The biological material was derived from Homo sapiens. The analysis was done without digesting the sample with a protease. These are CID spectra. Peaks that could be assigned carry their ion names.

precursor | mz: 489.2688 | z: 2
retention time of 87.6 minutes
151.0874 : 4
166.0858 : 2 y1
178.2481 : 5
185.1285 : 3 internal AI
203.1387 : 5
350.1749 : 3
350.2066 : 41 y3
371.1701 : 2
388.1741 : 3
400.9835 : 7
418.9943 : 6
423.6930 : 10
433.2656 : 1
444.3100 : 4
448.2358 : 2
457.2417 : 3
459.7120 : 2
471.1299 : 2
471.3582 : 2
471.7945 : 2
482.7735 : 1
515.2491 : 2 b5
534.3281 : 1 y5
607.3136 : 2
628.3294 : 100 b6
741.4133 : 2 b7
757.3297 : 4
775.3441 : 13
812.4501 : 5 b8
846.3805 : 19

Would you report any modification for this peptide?
No, nothing to report.

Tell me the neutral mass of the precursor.
That works out to 976.523 Da: (m/z − 1.00728) × 2.

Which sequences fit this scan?
SEVQAILAF - 95%
Probably co-isolated: SPWSGLM[Oxidation]AL/2 at m/z 489.24, with y2 203.1387, y3 350.1749, b3 371.1701, y6 607.3136, b7 775.3441, b8 846.3805